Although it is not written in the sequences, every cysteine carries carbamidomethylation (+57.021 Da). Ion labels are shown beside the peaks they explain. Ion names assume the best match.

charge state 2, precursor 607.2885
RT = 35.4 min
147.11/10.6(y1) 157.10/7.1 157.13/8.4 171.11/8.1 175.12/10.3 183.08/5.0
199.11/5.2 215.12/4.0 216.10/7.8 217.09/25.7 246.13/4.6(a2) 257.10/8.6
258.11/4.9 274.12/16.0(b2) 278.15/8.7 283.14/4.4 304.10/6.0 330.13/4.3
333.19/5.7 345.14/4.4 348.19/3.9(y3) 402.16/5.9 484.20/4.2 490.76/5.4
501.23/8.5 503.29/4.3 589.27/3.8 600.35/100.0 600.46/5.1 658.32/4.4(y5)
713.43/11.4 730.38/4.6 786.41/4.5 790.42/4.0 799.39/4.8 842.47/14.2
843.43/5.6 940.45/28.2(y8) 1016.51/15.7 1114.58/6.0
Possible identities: {"LCPANFYSNK": "good"}
Modifications: only the fixed ones
Calculated mass: 1212.5597 Da
Share of listed intensity explained: 17%
Protein match: Endosome-lysosome associated apoptosis and autophagy regulator 1 (ELAPOR1, A0AAA9SZ40)
Position in protein: 294-303
Order not fixed by the main ion series: L1-C2, P3-N5, F6-Y7, S8-N9
Probably co-isolated: VGSQEIPGITGR, 2+, precursor 607.33. Ions: 157.10 = b2; 175.12 = y1; 333.19 = y3; 501.23 = b5; 503.29 = y5; 600.35 = y6; 713.43 = y7; 842.47 = y8; 1114.58 = y11

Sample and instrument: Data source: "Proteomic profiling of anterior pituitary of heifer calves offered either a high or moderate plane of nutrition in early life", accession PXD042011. The biological material was derived from Bos taurus. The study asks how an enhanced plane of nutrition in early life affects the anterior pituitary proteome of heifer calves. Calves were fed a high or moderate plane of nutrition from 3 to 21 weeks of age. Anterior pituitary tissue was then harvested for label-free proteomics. Sample details: material: anterior pituitary; time: 21 weeks of age. For digestion, trypsin was used. MS/MS on Q Exactive HF, fragmentation by HCD.